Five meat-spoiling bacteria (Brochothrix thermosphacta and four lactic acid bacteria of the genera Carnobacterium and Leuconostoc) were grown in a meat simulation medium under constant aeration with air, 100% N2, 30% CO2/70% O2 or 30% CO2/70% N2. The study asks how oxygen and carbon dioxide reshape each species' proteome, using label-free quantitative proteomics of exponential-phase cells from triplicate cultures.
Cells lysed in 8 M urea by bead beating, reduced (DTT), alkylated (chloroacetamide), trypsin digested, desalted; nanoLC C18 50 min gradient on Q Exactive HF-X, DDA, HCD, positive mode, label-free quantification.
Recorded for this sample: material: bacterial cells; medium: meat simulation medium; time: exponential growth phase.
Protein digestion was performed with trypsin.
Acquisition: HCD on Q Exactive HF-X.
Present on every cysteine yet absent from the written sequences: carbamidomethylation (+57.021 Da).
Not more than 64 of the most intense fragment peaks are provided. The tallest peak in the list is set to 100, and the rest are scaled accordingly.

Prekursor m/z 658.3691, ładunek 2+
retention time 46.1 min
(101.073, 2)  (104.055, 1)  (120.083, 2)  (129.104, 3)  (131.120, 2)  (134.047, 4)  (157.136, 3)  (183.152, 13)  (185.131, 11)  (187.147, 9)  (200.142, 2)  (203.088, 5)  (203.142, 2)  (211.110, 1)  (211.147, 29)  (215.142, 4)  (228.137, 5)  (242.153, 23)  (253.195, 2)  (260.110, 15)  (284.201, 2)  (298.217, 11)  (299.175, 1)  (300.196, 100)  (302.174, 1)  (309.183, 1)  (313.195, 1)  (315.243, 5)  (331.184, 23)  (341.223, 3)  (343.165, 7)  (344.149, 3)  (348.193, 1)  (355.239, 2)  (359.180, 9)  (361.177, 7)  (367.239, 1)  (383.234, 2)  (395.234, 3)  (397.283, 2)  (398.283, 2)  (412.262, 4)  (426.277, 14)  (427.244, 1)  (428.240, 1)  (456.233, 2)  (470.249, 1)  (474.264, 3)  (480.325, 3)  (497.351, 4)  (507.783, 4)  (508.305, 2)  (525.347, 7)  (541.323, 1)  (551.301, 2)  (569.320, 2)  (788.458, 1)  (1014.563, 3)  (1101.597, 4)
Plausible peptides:
* TISPEEVIVSGGK (strong, 90%)
Mods: none
Monoisotopic mass: 1314.7031 Da
Matched intensity: 9%
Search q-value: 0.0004
From protein: Pyrroline-5-carboxylate reductase (proC, A0A7Z8G4W7)
Position in protein: 25-37
Precursor neutral mass: 1314.724 Da
Peak assignments: y1-H2O+ 129.104, a2+ 187.147, b2+ 215.142, b3+ 302.174, y4+ 348.193, y10++ 507.783, y11++ 551.301, y8+ 788.458, y10+ 1014.563, y11+ 1101.597